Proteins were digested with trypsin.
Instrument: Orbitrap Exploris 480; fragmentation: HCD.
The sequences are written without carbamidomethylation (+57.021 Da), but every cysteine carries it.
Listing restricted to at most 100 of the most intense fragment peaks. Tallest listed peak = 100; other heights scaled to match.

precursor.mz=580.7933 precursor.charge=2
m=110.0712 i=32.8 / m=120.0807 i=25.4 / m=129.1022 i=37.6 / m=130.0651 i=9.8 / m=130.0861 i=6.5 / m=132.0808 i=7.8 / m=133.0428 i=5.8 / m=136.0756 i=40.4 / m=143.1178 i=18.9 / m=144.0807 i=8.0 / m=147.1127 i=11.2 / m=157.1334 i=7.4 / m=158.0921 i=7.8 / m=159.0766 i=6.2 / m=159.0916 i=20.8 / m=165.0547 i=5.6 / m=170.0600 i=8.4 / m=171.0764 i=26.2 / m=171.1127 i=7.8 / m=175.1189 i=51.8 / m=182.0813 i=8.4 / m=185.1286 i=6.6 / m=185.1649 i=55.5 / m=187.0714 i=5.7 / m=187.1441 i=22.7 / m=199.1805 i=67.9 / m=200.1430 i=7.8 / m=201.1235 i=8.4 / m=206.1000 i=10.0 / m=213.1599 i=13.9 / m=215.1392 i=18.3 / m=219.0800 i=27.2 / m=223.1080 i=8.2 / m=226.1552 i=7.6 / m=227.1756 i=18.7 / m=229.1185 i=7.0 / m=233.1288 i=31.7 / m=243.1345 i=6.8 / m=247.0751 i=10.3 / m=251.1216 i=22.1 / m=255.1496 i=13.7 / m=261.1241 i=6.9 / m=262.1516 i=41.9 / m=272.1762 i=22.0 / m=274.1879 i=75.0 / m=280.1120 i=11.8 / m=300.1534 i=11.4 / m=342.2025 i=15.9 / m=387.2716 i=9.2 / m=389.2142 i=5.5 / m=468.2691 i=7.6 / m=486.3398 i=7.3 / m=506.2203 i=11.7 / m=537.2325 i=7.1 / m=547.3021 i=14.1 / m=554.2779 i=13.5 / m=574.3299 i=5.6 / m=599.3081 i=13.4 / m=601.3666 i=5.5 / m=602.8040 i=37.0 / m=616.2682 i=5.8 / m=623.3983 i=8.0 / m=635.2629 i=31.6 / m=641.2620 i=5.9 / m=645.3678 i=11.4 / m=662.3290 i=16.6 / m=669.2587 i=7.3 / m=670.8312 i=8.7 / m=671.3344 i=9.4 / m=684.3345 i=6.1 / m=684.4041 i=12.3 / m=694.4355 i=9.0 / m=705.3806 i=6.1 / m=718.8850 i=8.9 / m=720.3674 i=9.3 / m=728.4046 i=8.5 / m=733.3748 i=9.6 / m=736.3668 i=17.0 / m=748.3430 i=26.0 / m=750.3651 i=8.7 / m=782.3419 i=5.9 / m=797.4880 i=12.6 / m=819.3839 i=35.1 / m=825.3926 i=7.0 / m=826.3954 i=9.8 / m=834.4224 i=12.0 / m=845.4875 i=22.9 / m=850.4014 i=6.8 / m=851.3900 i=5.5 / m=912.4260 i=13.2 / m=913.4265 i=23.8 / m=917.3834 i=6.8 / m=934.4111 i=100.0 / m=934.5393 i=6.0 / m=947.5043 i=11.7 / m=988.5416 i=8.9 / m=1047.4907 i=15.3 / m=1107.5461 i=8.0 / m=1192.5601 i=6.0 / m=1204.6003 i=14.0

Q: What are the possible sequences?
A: LLDALEEDSR, probability 99%

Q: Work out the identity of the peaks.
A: {"y1-NH3": 158.0921, "y1": 175.1189, "a2": 199.1805, "b2": 227.1756, "y2": 262.1516, "internal LDA": 300.1534, "b3": 342.2025, "y4": 506.2203, "y5": 635.2629, "y6": 748.3430, "y7": 819.3839, "y8-NH3": 917.3834, "y8": 934.4111, "y9": 1047.4907}

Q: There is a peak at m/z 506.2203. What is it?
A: Peak at m/z 506.2203, assigned y4: the last 4 residues (EDSR), charge 1+.

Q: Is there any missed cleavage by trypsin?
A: None were missed.

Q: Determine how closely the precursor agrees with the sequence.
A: 0.0 ppm, based on a calculated m/z of 580.7933.